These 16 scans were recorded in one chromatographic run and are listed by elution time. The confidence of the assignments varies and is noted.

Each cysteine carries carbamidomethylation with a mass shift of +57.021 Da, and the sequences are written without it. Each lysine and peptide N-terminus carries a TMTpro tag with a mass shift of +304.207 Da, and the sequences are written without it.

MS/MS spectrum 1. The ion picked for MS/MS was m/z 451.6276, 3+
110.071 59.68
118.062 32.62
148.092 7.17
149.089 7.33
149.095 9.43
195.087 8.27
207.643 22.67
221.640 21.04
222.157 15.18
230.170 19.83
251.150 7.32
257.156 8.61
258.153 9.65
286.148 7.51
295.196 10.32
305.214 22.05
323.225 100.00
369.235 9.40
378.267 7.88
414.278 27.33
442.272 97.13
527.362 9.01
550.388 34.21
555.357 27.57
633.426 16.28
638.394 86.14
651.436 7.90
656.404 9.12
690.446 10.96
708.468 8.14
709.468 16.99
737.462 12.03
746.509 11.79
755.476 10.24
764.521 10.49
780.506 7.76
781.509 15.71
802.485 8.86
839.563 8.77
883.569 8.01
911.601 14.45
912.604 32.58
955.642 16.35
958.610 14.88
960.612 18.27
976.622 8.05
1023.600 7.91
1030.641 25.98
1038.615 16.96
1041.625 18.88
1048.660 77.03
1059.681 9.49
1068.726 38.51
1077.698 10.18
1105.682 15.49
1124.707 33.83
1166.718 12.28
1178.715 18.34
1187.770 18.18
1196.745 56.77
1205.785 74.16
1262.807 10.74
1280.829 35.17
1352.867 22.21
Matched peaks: no assignments
Best candidate: unidentified

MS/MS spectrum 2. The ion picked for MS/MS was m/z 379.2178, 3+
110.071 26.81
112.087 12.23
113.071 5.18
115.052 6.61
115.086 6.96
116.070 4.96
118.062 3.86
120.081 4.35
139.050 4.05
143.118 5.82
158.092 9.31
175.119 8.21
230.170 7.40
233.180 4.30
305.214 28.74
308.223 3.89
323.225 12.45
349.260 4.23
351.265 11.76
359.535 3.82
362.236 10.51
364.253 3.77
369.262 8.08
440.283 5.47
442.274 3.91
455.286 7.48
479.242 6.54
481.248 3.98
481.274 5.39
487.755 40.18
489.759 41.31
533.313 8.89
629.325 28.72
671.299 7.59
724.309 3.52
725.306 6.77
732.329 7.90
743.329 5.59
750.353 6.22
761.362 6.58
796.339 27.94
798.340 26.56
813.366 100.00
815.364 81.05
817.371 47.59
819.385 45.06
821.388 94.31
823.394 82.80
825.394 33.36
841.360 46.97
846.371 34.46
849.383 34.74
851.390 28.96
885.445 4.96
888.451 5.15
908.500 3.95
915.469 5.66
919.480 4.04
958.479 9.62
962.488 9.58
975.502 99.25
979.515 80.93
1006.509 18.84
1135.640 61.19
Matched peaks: no assignments
Best candidate: not identified

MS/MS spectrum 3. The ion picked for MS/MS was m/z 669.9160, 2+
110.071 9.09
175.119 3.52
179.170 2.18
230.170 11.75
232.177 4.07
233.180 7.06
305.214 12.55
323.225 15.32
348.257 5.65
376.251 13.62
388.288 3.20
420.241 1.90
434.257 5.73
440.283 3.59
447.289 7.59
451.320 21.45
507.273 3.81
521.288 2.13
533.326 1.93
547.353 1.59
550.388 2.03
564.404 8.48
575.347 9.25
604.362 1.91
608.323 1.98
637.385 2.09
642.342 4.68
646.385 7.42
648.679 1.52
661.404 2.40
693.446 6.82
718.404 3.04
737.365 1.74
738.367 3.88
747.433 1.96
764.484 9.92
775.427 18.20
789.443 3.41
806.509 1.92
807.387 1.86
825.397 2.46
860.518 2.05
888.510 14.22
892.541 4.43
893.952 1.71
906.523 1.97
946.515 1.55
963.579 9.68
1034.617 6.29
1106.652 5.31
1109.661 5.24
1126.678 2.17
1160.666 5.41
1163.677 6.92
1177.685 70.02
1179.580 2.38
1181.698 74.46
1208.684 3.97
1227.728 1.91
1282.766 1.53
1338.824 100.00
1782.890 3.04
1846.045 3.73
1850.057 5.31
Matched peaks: 451.32 is y1 | 564.40 is y2 | 693.45 is y3 | 764.48 is y4 | 892.54 is y5 | 963.58 is y6 | 376.25 is b1 | 447.29 is b2 | 575.35 is b3 | 646.39 is b4 | 775.43 is b5 | 888.51 is b6 | 348.26 is a1 | 547.35 is a3 | 747.43 is a5 | 860.52 is a6 | 661.40 is precursor-NH3^2 | 1338.82 is precursor | 305.21 is tag ion
Best candidate: AAQAELK [probable]
Modifications: only the fixed ones; Precursor mass error: +0.8 ppm; Order not fixed by the main ion series: none

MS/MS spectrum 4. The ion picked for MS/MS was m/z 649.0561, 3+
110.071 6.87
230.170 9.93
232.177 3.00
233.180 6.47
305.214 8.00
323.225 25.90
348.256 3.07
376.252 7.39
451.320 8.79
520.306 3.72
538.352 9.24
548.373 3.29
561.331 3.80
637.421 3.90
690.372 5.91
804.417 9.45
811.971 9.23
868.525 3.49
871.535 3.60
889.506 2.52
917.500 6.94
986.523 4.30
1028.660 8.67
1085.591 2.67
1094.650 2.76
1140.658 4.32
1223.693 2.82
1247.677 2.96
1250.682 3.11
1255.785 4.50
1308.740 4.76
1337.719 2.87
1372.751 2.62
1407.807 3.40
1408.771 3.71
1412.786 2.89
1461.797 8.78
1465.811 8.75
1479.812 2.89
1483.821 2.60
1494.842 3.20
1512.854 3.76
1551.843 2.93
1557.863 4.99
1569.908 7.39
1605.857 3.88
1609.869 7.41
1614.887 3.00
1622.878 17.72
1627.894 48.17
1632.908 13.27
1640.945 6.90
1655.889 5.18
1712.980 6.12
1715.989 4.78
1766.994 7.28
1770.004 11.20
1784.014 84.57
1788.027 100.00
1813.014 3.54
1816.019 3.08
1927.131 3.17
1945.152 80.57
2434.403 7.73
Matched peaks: no assignments
Best candidate: unassigned

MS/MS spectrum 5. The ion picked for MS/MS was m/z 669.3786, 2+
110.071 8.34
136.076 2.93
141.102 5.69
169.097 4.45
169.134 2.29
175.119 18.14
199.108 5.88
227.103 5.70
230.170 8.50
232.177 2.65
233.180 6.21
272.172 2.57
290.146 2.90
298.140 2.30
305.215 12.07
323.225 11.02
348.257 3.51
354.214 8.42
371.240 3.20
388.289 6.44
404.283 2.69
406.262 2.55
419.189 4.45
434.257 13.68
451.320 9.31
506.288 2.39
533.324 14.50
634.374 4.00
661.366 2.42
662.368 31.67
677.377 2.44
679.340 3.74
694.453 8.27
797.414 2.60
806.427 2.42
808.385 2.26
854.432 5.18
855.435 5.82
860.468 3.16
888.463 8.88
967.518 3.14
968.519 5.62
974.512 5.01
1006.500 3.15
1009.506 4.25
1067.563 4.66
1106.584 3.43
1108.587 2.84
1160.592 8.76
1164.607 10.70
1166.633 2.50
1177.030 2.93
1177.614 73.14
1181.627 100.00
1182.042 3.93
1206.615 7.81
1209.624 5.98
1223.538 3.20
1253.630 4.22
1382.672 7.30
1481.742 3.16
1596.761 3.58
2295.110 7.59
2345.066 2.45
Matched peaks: 175.12 is y1 | 371.24 is y3 | 506.29 is b2 | 797.41 is b4 | 854.43 is b5 | 967.52 is b6 | 354.21 is y3-NH3 | 136.08 is immonium Y | 305.22 is tag ion
Best candidate: SNYQGLPVR [likely]

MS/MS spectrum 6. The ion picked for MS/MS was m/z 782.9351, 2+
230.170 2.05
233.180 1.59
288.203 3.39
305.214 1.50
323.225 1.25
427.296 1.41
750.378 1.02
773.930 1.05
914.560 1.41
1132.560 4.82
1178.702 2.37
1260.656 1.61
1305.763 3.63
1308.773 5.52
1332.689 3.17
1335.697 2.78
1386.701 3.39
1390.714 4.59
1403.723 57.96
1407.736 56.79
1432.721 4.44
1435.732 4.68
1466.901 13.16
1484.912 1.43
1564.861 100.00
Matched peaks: 773.93 is precursor-H2O^2 | 1564.86 is precursor | 305.21 is tag ion
Best candidate: GCYLATGSK [possible]

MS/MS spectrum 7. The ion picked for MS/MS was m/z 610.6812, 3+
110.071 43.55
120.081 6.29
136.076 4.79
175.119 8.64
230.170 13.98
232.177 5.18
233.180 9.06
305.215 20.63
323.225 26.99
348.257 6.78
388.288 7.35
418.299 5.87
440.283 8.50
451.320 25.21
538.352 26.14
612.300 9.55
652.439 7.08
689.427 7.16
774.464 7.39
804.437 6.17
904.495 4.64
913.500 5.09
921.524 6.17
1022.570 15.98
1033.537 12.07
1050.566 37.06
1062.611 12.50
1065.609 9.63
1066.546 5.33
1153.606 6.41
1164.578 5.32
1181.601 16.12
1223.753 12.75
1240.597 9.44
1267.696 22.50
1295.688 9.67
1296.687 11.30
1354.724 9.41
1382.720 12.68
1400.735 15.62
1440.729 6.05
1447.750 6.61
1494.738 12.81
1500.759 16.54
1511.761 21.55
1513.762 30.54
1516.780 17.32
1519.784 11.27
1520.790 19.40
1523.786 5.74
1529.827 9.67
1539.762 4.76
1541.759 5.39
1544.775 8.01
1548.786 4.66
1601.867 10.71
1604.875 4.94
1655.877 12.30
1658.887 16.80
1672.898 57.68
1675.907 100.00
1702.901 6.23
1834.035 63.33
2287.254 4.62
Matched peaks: no assignments
Best candidate: no confident match

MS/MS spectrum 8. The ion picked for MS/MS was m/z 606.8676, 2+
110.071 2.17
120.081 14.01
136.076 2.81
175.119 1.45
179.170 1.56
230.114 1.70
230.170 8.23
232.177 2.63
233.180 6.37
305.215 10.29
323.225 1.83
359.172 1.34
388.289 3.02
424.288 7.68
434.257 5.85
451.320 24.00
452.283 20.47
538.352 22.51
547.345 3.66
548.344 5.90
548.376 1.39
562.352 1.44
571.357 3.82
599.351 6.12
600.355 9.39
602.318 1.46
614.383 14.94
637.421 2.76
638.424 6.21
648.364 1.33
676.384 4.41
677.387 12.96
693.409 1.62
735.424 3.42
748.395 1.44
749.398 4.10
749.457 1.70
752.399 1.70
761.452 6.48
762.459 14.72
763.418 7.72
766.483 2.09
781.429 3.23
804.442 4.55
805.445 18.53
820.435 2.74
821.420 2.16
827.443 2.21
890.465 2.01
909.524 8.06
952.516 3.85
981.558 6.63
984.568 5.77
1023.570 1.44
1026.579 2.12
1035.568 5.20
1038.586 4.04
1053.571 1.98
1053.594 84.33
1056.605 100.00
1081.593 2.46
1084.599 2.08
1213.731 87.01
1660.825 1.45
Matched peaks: no assignments
Best candidate: none found

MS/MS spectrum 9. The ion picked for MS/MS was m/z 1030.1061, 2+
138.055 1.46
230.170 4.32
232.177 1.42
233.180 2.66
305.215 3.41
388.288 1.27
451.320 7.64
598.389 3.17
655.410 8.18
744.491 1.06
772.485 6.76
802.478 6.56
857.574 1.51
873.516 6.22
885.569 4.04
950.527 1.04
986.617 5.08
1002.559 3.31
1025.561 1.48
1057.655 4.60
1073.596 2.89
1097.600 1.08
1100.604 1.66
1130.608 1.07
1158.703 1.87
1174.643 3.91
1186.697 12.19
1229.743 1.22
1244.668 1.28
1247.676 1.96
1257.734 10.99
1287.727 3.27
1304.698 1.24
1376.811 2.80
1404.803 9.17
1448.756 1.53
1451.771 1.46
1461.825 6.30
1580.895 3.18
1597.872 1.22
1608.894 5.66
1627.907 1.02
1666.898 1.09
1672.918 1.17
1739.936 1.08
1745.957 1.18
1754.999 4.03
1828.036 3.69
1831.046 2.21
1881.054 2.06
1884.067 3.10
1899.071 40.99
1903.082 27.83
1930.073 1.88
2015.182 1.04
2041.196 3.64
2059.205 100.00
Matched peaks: no assignments
Best candidate: unassigned

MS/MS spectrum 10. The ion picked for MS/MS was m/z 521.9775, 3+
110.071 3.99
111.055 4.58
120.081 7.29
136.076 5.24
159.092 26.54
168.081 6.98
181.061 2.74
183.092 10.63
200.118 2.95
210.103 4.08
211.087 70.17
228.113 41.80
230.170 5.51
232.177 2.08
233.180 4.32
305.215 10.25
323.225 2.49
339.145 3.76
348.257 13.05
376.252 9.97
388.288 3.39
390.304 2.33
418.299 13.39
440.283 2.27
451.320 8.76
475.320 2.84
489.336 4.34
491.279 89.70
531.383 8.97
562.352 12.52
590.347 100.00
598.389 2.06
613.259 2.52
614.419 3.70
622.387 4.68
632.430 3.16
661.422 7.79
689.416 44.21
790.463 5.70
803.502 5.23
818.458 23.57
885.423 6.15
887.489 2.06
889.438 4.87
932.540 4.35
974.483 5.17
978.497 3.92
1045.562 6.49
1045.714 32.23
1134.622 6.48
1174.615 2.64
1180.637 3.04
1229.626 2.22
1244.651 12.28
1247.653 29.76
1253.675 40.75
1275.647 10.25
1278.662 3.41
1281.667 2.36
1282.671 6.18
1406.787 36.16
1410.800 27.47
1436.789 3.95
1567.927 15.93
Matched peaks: no assignments
Best candidate: unassigned

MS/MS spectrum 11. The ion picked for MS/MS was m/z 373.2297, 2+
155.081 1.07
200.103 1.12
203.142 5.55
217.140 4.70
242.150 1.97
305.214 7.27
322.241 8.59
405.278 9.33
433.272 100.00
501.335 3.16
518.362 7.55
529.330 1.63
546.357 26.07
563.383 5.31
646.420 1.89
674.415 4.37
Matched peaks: no assignments
Best candidate: no peptide assigned

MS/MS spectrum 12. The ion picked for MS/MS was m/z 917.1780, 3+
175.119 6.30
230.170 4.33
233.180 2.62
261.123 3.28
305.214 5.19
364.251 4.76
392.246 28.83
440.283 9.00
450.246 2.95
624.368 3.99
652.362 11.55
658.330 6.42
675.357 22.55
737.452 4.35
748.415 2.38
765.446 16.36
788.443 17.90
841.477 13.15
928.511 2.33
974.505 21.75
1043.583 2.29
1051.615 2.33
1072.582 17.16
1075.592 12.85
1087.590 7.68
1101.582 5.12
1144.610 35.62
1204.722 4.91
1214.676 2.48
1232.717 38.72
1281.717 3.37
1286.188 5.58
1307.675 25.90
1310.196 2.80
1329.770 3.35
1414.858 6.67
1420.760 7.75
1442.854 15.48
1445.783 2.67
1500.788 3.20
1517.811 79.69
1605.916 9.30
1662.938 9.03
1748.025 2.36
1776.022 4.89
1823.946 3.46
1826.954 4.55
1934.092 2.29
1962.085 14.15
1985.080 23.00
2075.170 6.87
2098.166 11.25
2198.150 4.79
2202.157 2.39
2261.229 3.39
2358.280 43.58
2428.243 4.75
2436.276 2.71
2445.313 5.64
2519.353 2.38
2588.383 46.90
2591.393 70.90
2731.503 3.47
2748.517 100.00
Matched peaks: no assignments
Best candidate: none found

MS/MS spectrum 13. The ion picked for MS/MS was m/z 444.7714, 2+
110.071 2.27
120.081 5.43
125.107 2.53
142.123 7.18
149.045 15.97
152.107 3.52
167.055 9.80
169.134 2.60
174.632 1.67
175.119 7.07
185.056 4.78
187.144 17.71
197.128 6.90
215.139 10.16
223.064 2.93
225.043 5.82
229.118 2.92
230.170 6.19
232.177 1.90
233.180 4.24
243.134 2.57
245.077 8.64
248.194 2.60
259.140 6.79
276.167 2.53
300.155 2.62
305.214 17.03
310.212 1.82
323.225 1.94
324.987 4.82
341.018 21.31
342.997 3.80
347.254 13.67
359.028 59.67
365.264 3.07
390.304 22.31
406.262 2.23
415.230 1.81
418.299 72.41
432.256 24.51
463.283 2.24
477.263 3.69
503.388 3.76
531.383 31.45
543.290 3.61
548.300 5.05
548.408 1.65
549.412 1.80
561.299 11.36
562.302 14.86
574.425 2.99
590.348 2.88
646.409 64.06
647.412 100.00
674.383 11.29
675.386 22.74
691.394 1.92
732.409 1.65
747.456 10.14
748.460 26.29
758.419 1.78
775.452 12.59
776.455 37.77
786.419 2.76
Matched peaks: no assignments
Best candidate: not identified

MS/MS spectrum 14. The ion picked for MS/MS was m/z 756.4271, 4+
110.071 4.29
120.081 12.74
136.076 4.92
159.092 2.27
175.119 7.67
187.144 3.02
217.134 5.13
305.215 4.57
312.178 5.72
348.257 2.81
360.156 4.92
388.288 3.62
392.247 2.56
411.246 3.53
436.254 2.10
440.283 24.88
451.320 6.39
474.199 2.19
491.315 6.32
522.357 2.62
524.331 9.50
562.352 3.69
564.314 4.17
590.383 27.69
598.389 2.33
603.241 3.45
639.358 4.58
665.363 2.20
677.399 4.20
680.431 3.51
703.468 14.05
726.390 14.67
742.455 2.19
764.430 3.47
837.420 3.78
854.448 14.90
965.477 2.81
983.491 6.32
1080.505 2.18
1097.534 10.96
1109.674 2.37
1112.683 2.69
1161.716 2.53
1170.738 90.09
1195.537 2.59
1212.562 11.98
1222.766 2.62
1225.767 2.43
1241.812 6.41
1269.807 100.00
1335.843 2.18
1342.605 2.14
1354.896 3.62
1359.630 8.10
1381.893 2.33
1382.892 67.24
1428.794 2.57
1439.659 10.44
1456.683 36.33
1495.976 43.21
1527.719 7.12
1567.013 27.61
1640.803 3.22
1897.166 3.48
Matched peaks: no assignments
Best candidate: not identified

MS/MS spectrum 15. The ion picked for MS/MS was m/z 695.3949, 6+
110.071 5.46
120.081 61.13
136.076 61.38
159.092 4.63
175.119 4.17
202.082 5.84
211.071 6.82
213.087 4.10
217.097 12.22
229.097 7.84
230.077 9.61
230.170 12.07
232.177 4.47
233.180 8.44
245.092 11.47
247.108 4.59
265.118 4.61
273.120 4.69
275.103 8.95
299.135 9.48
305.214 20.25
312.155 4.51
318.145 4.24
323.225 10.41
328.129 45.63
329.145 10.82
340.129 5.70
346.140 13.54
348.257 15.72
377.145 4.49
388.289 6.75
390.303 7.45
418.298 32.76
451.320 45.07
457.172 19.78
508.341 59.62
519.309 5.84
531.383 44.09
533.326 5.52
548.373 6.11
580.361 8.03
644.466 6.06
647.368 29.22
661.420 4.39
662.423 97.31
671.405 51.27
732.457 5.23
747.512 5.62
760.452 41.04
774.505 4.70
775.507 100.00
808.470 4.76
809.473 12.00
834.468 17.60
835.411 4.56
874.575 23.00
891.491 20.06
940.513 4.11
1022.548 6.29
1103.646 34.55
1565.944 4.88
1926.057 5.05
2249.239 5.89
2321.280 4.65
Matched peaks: no assignments
Best candidate: none found

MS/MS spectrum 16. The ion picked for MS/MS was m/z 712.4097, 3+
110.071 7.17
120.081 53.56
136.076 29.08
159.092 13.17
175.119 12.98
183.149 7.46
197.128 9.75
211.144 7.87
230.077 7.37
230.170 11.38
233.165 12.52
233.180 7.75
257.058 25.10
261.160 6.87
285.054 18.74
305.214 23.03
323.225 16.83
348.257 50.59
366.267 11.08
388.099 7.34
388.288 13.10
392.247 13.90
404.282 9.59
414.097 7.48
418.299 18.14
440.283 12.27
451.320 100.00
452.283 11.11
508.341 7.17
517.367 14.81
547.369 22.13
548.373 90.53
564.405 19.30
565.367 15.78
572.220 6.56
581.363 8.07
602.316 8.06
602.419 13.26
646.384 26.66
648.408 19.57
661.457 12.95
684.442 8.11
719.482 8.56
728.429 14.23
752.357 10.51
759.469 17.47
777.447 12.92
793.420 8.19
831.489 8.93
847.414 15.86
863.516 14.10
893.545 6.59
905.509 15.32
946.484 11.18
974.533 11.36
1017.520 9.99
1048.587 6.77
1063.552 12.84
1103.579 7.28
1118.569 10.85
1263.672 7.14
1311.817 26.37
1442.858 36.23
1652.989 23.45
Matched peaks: 175.12 is y1 | 793.42 is y6 | 1063.55 is y9 | 1263.67 is y11 | 646.38 is b5 | 759.47 is b6 | 136.08 is immonium Y | 305.21 is tag ion
Best candidate: GAAAAILSLGNVLNYLDR [likely]

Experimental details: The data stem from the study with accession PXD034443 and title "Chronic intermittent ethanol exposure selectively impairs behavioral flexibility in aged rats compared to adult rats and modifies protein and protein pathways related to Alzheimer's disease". The analysed material came from Rattus norvegicus. Sample conditions: material: hippocampus; time: aged (70 weeks old at start); tmt mix: ethanol gavage and water gavage rats; fraction: 1. Protease: trypsin. MS instrument: Q Exactive HF.